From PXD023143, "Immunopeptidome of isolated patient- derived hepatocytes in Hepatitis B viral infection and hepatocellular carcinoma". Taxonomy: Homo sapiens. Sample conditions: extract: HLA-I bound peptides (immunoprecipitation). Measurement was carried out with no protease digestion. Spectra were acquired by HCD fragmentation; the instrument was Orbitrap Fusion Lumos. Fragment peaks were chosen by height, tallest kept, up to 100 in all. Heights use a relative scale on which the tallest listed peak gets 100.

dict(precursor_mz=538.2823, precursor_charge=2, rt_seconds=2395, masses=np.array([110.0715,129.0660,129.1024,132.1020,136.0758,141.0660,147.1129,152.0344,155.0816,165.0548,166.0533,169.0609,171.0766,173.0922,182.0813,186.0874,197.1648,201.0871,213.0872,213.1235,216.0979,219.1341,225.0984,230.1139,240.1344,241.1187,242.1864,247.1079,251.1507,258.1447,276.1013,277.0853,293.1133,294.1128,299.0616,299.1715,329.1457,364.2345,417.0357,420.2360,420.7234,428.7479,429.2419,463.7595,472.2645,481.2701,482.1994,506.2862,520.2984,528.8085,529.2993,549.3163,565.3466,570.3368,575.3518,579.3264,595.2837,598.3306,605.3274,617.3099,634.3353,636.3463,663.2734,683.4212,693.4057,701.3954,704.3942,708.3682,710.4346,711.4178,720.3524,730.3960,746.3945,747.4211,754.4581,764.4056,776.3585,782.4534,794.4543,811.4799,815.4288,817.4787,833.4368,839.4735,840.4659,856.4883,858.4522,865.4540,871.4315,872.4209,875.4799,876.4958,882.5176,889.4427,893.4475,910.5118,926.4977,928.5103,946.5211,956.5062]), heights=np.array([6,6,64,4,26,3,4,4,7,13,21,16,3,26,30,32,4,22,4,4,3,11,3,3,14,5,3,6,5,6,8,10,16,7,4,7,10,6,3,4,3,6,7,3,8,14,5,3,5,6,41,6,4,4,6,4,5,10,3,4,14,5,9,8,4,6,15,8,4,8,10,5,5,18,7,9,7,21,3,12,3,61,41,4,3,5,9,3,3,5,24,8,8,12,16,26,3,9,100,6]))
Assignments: [(166.0533, "y1 +M(ox)"), (294.1128, "y2 +Q"), (634.3353, "y5 +RLA"), (747.4211, "y6 +I"), (875.4799, "y7 +Q"), (201.0871, "b2 +AE"), (329.1457, "b3 +Q"), (598.3306, "b5 +IR"), (711.4178, "b6 +L"), (782.4534, "b7 +A"), (910.5118, "b8 +Q"), (230.1139, "y2-64"), (276.1013, "y2-18"), (277.0853, "y2-17"), (617.3099, "y5-17"), (730.3960, "y6-17"), (811.4799, "y7-64"), (858.4522, "y7-17"), (693.4057, "b6-18"), (173.0922, "a2"), (570.3368, "a5"), (683.4212, "a6"), (754.4581, "a7"), (882.5176, "a8"), (506.2862, "precursor-64^2")]
Sequence: AEQIRLAQM(ox)
Confidence: 0.99
Alternatives: -
Elemental formula: C44H78N14O15S
Mass error: +0.8 ppm
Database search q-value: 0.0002
Protein's organism: Homo sapiens
Measured neutral mass: 1074.550 Da
Stretches of unproven order: A1-E2
Looks chimeric with: KELERVTSL, 2+, precursor 537.81. Ions: y1 132.1020, y2 219.1341, b2 258.1447, y5 575.3518, y6 704.3942, y7 817.4787, b7 856.4883, y8 946.5211